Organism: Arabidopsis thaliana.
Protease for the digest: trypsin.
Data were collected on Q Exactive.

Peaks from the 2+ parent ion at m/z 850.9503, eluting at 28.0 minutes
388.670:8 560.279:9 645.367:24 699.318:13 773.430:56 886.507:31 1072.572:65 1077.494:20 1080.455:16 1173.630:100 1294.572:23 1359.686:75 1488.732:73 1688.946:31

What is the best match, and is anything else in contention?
{"VLEGETGEIQQTIQR": "strong"}

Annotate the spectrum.
645.367 = y5; 773.430 = y6; 886.507 = y7; 1072.572 = y9; 1173.630 = y10; 1359.686 = y12; 1488.732 = y13

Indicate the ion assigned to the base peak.
m/z: 1173.630 | Ion: y10 | Description: the last 10 residues (TGEIQQTIQR), charge 1+

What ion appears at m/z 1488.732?
You are looking at y13 at m/z 1488.732, which corresponds to the last 13 residues (EGETGEIQQTIQR), charge 1+.

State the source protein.
Anamorsin homolog (At5g18400, Q8L7Z3), residues 96 to 110; it is shared, with other genes numbering 1.